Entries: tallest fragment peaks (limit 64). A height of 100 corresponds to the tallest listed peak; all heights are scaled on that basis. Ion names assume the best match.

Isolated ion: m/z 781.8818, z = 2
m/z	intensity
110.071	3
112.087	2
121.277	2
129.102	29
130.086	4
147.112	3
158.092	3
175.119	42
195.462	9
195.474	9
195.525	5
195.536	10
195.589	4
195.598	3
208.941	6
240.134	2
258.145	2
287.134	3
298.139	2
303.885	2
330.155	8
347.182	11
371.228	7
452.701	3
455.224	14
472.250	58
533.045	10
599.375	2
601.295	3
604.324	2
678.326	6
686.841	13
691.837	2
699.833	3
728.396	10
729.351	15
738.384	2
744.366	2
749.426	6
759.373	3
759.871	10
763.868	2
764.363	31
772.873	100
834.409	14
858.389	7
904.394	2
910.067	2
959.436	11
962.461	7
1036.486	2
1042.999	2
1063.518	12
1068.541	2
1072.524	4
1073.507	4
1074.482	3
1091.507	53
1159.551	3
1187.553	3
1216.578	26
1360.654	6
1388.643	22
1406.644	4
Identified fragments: y1 175.119, y4 472.250, y5 601.295, y6 729.351, y7 858.389, y8 959.436, y9 1072.524, y10 1159.551, y11 1216.578, y12^2+ 686.841, b2 347.182, b5 604.324, b7 834.409, b8 962.461, b9 1091.507, b12 1388.643, y1-17 158.092, y2-17 287.134, y4-17 455.224, y12-17^2+ 678.326, b2-17 330.155, b9-18 1073.507, b9-17 1074.482, a9 1063.518, a12 1360.654, precursor-18^2+ 772.873, internal GSL-18 240.134, internal GSL 258.145, internal EPA 298.139, imm R-17 112.087
Rank 1: W(kyn)RGSLTEQEPAER - 90%
Theoretical neutral mass: 1561.7485 Da | Precursor error: +0.4 ppm | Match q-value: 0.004 | Protein: Protein phosphatase 1 regulatory subunit 12B (PPP1R12B, O60237) | Location: 26-38 | Species: Homo sapiens | Measured neutral mass: 1561.749 Da | Stretches of unproven order: P10-E12

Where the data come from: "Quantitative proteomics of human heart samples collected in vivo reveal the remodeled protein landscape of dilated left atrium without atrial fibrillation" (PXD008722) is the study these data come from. Sample organism: Homo sapiens. Sample details: material: right atrium biopsy; clinical group: mitral valve regurgitation; fraction: 9. Digestion was done with trypsin. MS2 spectra: HCD, acquired on Q Exactive.